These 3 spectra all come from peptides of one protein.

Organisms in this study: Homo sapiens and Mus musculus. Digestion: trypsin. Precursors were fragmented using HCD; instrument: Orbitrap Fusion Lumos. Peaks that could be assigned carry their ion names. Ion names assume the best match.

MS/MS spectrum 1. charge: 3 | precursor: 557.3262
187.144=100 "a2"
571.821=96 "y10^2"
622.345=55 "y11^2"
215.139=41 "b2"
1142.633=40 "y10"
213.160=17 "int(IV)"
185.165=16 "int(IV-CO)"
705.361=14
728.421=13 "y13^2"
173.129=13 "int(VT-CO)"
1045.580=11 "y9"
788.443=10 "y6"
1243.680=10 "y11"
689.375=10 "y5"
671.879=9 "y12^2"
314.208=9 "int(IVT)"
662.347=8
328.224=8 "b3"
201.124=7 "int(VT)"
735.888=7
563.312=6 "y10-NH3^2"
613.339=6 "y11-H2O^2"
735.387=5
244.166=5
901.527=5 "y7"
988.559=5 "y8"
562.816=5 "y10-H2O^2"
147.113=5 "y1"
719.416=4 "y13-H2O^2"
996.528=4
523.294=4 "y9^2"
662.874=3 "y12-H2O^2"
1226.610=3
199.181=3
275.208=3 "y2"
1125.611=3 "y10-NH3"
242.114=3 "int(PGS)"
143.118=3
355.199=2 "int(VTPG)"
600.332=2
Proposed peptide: TLIVTPGSLVNNWKK (confidence 99%)

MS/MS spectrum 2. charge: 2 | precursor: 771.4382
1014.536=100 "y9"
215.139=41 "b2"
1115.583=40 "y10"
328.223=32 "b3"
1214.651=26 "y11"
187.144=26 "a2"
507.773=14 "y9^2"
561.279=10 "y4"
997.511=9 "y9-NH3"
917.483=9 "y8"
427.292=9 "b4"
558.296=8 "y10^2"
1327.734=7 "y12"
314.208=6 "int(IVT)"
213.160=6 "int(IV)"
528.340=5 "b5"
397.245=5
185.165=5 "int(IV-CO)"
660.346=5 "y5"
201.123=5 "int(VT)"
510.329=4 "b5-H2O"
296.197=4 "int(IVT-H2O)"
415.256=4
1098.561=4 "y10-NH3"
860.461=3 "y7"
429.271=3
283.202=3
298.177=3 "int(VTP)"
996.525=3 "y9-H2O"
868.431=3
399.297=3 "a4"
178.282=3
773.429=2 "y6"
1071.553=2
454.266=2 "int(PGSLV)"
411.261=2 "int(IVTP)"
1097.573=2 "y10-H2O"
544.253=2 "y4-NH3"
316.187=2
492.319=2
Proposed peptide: TLIVTPGSLVNNWK (confidence 99%)

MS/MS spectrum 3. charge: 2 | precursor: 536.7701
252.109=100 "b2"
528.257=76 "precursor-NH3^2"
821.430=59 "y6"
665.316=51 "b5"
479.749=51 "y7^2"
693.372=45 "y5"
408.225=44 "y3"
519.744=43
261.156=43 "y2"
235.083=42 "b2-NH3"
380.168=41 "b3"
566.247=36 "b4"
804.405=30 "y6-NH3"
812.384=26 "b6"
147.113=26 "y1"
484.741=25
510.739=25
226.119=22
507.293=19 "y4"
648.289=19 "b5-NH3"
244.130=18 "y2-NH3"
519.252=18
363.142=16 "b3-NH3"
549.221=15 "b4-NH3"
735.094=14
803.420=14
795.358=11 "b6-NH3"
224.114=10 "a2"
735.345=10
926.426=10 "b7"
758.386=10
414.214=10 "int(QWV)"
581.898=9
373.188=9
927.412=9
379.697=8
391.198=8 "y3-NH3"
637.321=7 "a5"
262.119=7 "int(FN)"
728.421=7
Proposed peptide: NHQWVFNK (confidence 99%)

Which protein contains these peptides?
DNA repair and recombination protein RAD54B (RAD54B, Q9Y620, Homo sapiens).

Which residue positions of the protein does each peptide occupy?
NHQWVFNK (271-278), TLIVTPGSLVNNWK (358-371), TLIVTPGSLVNNWKK (358-372).

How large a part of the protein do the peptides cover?
Out of 910 residues, 23; that is 3%.